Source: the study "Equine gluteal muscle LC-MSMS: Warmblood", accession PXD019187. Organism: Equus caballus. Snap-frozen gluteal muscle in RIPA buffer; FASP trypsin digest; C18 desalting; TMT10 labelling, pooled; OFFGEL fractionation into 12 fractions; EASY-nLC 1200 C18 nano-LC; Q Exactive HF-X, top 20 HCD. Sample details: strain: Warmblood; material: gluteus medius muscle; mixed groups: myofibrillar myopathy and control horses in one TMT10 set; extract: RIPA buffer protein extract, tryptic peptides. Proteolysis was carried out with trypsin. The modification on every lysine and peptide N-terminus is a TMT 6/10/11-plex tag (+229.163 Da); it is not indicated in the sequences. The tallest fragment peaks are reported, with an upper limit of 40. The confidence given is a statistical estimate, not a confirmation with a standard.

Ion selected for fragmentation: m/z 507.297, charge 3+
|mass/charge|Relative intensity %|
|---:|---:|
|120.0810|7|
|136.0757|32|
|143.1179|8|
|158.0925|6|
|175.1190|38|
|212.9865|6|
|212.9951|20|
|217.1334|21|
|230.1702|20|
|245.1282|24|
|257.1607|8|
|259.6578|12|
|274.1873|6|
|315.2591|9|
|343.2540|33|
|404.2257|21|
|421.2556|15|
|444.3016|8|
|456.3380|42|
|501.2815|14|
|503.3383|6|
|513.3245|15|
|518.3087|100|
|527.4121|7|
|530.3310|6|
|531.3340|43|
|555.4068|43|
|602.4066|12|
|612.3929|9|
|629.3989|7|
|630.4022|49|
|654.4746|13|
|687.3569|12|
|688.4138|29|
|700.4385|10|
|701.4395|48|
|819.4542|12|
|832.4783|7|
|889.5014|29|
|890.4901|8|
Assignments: y1 +R at 175.1190, y2 +V at 274.1873, y3 +F at 421.2556, y4 +P at 518.3087, y4^2 at 259.6578, y6 +GI at 688.4138, y7 +M at 819.4542, y8 +A at 890.4901, b1 +L at 343.2540, b2 +T at 444.3016, b3 +S at 531.3340, b4 +V at 630.4022, b5 +A at 701.4395, b6 +M at 832.4783, b7 +G at 889.5014, y1-NH3 at 158.0925, y2-NH3 at 257.1607, y3-NH3 at 404.2257, b3-H2O at 513.3245, b4-H2O at 612.3929, a1 at 315.2591, a3 at 503.3383, a4 at 602.4066, internal-PF-CO at 217.1334, internal-PF at 245.1282, immonium F at 120.0810, cleaved tag at 230.1702
Likeliest peptide: LTSVAMGIPFVR (confidence 0.99)
Modified residues: only the fixed ones | Chemical formula: C67[13C]4H119N16[15N]O17S | Calculated mass: 1518.8795 Da | Share of listed intensity explained: 73% | Cleavages seen: 11 of 11 | Organism: Equus caballus | Observed mass: 1518.869 Da | Order not fixed by the main ion series: none